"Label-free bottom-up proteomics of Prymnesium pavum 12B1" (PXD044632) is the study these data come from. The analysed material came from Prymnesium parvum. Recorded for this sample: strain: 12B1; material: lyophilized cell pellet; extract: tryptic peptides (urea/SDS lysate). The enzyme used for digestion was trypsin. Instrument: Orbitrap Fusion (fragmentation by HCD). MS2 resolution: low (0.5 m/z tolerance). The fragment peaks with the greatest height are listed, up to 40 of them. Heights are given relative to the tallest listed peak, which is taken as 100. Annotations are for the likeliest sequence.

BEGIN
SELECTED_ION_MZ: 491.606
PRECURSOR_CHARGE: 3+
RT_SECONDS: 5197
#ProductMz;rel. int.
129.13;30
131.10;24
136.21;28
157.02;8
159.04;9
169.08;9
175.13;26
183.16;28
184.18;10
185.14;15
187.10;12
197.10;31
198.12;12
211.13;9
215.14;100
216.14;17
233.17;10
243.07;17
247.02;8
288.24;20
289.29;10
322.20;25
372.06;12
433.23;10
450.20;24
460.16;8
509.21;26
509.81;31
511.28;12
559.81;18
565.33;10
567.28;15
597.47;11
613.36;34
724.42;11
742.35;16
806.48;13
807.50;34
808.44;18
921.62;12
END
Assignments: [(175.13, "y1 +R"), (288.24, "y2 +I"), (806.48, "y7"), (460.16, "y8²⁺ +L"), (509.21, "y9²⁺ +P"), (243.07, "b2 +EI"), (724.42, "b7"), (215.14, "a2")]
Potential peptides: {"EIVDPLGGKFEIR": "very high, 99%"}
Mods: none
Chemical formula: C67H109N17O20
Intensity explained: 29%
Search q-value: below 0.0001
From protein: phosphoribosylformylglycinamidine synthase (AB1Y20_008975, A0AB34K323)
Position in protein: 536-548